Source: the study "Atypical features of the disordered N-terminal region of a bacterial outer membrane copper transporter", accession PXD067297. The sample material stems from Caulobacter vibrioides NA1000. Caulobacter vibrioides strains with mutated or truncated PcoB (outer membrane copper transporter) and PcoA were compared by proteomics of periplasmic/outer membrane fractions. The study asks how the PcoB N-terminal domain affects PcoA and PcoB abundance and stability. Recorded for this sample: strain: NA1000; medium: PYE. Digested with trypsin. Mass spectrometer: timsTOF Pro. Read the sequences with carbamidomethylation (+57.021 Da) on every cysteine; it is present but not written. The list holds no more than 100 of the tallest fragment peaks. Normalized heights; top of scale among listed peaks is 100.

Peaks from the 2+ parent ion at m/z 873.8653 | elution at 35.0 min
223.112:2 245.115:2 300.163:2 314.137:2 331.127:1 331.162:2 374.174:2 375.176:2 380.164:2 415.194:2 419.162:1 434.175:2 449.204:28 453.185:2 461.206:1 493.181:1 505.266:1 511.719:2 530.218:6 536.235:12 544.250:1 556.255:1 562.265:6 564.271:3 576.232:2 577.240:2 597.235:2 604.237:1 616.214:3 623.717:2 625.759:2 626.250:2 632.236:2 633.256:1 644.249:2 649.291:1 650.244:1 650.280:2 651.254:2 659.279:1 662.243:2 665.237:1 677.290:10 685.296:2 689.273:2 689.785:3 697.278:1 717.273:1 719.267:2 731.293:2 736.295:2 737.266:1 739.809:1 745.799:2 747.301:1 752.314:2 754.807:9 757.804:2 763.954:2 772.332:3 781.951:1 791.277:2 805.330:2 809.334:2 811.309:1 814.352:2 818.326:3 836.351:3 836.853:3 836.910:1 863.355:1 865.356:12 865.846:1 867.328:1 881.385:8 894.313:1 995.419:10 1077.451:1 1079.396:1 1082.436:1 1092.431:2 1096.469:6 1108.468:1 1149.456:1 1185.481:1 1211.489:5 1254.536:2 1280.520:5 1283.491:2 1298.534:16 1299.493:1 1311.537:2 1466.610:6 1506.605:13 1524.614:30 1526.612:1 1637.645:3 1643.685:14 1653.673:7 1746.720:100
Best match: GKNDFDGFNTDSPEFG, confident, 99%
Mods: none; Chemical formula: C76H103N19O29; Explained intensity: 68%; Bond coverage: 11 of 15; From protein: Vitamin B12 receptor (CCNA_01826, A0A0H3C7I0); Protein positions: 256-271; Termini: one end was not made by the enzyme
Fragment ions: y(2) 223.112; b(3) 300.163; SPE internal 314.137; NTD internal 331.127; PEF internal 374.174; b(4) 415.194; y(4) 449.204; SPEF internal 461.206; y(5) 536.235; b(5)-H2O 544.250; b(5) 562.265; b(11)-H2O^2+ 597.235; y(6)-H2O 633.256; a(6) 649.291; y(6) 651.254; b(6)-H2O 659.279; b(6) 677.290; b(13)-NH3^2+ 689.785; b(7)-NH3 717.273; y(7) 752.314; b(15)^2+ 836.351; y(15)-NH3^2+ 836.853; b(8)-H2O 863.355; p-NH3^2+ 865.356; b(8) 881.385; b(9) 995.419; b(10) 1096.469; y(11) 1185.481; b(11) 1211.489; b(12)-H2O 1280.520; b(12) 1298.534; b(14)-H2O 1506.605; b(14) 1524.614; b(15)-H2O 1653.673; p 1746.720